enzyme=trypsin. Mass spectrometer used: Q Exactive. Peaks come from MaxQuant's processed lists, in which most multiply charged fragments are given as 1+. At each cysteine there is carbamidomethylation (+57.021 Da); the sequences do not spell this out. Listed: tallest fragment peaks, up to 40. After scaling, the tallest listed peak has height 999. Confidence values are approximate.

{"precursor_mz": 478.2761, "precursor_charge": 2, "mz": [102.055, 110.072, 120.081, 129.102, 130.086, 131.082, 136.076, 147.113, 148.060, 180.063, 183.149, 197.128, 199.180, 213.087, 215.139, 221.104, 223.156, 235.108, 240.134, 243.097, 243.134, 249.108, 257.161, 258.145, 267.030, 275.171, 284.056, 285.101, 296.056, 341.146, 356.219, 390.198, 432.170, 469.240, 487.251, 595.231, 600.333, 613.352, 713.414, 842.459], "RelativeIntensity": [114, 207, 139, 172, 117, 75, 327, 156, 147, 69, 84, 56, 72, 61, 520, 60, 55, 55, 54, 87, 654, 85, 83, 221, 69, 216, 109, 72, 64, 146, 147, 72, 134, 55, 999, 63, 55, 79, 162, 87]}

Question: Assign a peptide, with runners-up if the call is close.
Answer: IELIPDQK (prob. 99%)

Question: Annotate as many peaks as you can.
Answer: {"y1": 147.113, "y2": 275.171, "y3": 390.198, "y4": 487.251, "y5": 600.333, "y6": 713.414, "y7": 842.459, "b2": 243.134, "b3": 356.219, "y1-H2O": 129.102, "y1-NH3": 130.086, "y2-H2O": 257.161, "y2-NH3": 258.145, "y4-H2O": 469.240, "a2": 215.139, "int. PD": 213.087, "int. PDQ": 341.146, "Imm-E": 102.055}

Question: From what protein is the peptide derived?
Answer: Heat shock protein HSP 90-alpha 1 (hsp90a.1, Q90474), residues 75 to 82.

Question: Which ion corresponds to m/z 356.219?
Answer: The signal at m/z 356.219 is annotated b3: the first 3 residues (IEL), charge 1+.

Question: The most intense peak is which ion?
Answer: The ion at m/z 487.251 is y4, corresponding to the last 4 residues (PDQK), charge 1+.